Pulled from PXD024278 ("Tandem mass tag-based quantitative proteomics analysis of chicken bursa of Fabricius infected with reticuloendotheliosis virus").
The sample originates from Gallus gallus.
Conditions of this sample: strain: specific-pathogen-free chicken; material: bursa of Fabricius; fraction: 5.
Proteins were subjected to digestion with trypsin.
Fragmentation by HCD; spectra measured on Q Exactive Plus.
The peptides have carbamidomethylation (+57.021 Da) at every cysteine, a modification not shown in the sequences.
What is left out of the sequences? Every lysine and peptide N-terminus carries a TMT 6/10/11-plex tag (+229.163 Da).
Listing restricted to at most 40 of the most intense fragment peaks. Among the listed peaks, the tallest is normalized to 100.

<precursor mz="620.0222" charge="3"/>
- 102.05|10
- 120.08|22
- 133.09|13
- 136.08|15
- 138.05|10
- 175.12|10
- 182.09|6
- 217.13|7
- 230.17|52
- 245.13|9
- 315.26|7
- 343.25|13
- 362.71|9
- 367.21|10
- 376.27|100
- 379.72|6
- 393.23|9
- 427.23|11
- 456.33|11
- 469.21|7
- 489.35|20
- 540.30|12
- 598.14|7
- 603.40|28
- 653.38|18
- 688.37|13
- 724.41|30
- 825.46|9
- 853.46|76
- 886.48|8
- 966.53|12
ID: YFLAELAAM[Oxidation]NIK 99%
Modifications: oxidation on M9
Molecular formula: C81[13C]8H142N16[15N]2O22S
Bonds covered: 9 of 11
From protein: DNA-directed RNA polymerase subunit beta (POLR1B, A0A1D5PW04)
Protein positions: 1099-1110
Ions assigned: 376.27 (y1), 489.35 (y2), 603.40 (y3), 393.23 (b1), 540.30 (b2), 653.38 (b3), 724.41 (b4), 853.46 (b5), 966.53 (b6), 367.21 (y4-NH3++), 825.46 (a5), 102.05 (imm(E)), 120.08 (imm(F)), 136.08 (imm(Y)), 230.17 (tag ion)